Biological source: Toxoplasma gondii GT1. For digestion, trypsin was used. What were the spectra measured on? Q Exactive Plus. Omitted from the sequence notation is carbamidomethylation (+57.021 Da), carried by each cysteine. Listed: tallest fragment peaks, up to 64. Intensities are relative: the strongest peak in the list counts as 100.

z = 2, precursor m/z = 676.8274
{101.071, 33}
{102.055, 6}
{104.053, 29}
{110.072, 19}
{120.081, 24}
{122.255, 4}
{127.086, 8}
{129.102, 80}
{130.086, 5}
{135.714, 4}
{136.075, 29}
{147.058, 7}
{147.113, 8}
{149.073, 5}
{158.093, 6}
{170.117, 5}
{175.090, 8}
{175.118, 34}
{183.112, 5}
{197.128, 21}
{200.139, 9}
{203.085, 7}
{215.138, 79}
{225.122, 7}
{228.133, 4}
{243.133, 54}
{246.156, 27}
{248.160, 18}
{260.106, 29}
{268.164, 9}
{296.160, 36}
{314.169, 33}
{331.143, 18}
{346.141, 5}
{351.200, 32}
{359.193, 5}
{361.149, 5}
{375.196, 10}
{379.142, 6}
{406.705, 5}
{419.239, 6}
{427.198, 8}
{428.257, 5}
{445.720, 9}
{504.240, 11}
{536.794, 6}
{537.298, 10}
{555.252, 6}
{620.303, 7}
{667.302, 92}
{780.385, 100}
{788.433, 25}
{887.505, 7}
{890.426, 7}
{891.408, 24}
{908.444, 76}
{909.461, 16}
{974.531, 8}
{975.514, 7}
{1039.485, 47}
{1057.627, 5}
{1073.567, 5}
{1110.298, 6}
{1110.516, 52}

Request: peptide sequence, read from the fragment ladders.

Precursor record: m/z 676.8274 | charge 2+ | neutral mass 1351.640 Da.

y series, reading in from the C-terminus, initial value water plus a proton (19.018):
y1 175.118: +156.100 = R
y2 246.156: +71.038 = A
y3 375.196: +129.040 = E
y4 504.240: +129.044 = E
y5 667.302: +163.062 = Y
y6 780.385: +113.083 = L/I
y7 908.444: +128.059 = Q
y8 1039.485: +131.041 = M
y9 1110.516: +71.031 = A
Interval from the last y ion to the full peptide (MH+): 242.13 = perhaps E + L/I, or K + N (order unknown)

With a proton (1.007) as the starting point, the b ladder from the N-terminus reads:
b2 243.133: +242.126 = perhaps E + L/I, or K + N (order unknown)
b3 314.169: +71.036 = A

Reading, N- to C-terminus: {242.126}AMQLYEEAR (unresolved stretches are given as masses). L stands for leucine or isoleucine, which have the same mass.

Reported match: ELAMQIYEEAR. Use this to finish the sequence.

- EL: calculated 242.127, observed 242.126
Total: 1351.644 Da calculated, 1351.640 Da from the precursor.

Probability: 0.99
Fragment matches: 780.385: y6; 667.302: y5; 215.138: a2; 908.444: y7; 243.133: b2; 1110.516: y9; 1039.485: y8; 296.160: b3-H2O; 175.118: y1; 314.169: b3; 101.071: imm Q; 260.106: int MQ; 104.053: imm M; 136.075: imm Y; 246.156: y2; 331.143: int AMQ; 504.240: y4; 375.196: y3; 445.720: y7-H2O++; 175.090: int AM-CO; 427.198: b4-H2O; 225.122: b2-H2O; 203.085: int AM; 890.426: y7-H2O; 555.252: b5-H2O; 102.055: a1; 158.093: y1-NH3